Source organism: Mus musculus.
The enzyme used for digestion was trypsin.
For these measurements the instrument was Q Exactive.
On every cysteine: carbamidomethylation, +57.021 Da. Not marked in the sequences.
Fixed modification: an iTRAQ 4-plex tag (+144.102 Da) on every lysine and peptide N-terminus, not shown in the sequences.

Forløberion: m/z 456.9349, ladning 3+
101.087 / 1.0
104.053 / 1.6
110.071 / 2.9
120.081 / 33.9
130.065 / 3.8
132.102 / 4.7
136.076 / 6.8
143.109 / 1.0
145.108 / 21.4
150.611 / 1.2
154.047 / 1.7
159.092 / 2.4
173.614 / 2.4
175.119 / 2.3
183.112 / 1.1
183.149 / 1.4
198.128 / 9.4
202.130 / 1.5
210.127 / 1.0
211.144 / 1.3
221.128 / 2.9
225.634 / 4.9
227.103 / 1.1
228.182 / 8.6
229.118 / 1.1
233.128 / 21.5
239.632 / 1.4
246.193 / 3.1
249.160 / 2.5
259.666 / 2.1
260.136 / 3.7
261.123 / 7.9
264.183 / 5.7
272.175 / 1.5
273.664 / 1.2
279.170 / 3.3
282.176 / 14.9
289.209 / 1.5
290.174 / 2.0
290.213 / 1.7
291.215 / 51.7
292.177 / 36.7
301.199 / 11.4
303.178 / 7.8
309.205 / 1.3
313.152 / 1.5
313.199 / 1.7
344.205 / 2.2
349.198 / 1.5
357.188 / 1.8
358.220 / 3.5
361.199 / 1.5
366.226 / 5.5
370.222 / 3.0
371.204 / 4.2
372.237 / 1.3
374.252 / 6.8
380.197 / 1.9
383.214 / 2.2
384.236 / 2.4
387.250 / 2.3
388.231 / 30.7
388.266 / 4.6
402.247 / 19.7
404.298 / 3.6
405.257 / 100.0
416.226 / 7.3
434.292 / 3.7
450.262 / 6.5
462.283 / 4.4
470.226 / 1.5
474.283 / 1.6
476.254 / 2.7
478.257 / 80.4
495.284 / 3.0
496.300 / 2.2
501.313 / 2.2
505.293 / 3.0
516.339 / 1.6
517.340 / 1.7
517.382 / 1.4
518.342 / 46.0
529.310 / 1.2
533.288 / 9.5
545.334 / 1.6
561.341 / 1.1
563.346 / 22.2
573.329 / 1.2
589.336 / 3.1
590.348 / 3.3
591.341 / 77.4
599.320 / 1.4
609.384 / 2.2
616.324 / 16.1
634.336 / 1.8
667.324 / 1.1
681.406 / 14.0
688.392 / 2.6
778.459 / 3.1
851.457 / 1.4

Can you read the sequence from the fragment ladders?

The precursor appears at m/z 456.9349 with charge 3+; its neutral mass is 1367.783 Da.

The y series is read from the C-terminus and starts from water plus a proton (19.018):
y1 291.215: +272.197 = K(+144.10)
y2 405.257: +114.042 = N
y3 518.342: +113.085 = L/I
y4 681.406: +163.064 = Y
y5 778.459: +97.053 = P
From the last y ion to the intact peptide (MH+): 590.33 = an unresolved gap

Take a proton (1.007) as the start and read the b series from the N-terminus:
b1 292.177: +291.170 = F with the terminal +144.10
b2 478.257: +186.080 = W
b3 591.341: +113.084 = L/I
b4 688.392: +97.051 = P
b5 851.457: +163.065 = Y
Last b ion to MH+ minus water: 499.32 = an unresolved gap

With a calculated mass of 1367.785 Da, FWIPYINK is the matched peptide. The ladders do not distinguish L from I.

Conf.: confident
Fragment matches:
291.215: y1
405.257: y2
518.342: y3
681.406: y4
778.459: y5
292.177: b1
478.257: b2
591.341: b3
688.392: b4
851.457: b5
387.250: y2-H2O
388.231: y2-NH3
501.313: y3-NH3
573.329: b3-H2O
264.183: a1
450.262: a2
563.346: a3
183.149: int(IP-CO)
211.144: int(IP)
233.128: int(PY-CO)
261.123: int(PY)
120.081: imm. F
136.076: imm. Y
159.092: imm. W
145.108: intact tag